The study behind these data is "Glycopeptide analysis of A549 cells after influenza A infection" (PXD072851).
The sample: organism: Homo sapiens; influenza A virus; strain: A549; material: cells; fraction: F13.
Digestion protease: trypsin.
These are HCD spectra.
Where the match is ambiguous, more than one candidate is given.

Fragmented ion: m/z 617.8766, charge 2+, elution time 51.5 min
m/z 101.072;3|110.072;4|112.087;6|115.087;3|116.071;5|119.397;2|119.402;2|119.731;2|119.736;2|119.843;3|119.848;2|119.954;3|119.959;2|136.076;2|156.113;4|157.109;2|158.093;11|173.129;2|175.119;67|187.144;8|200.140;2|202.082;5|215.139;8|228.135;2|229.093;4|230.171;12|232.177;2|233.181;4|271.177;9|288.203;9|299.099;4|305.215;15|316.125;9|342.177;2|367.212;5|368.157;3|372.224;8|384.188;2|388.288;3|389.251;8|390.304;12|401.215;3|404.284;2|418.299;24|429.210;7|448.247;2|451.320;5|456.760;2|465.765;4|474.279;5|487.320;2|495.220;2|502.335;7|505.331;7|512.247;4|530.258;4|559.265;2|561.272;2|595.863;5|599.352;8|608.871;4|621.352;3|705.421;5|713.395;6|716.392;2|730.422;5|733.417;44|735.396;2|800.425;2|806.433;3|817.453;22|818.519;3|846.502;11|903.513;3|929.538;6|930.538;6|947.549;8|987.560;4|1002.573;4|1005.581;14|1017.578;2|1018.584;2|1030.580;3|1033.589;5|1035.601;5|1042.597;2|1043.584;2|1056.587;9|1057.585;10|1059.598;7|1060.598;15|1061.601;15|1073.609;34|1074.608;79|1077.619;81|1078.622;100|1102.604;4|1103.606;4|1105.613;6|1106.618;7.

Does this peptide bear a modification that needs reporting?
Yes. Modification list: a TMTpro tag on the N-terminus.

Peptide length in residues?
8 amino acid residues.

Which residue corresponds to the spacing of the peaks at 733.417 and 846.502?
Measured gap 113.085 versus residue mass 113.084: a match to leucine or isoleucine (L/I).

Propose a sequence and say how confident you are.
[TMTpro]-ISNNITLR [99%]

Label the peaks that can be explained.
mz,ion
175.119,y1+
288.203,y2+
389.251,y3+
502.335,y4+
730.422,y6+
817.453,y7+
418.299,b1+
505.331,b2+
733.417,b4+
846.502,b5+
947.549,b6+
157.109,y1-H2O+
158.093,y1-NH3+
271.177,y2-NH3+
372.224,y3-NH3+
599.352,y5-NH3+
713.395,y6-NH3+
800.425,y7-NH3+
487.320,b2-H2O+
716.392,b4-NH3+
929.538,b6-H2O+
390.304,a1+
705.421,a4+
608.871,p-H2O++
316.125,internal SNN
342.177,internal NNI
429.210,internal SNNI
112.087,Imm-R-NH3
305.215,cleaved tag
930.538,b6-H2O+ 13C

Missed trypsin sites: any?
No missed sites.

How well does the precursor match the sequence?
The calculated m/z is 617.8756, so the error is +1.7 ppm.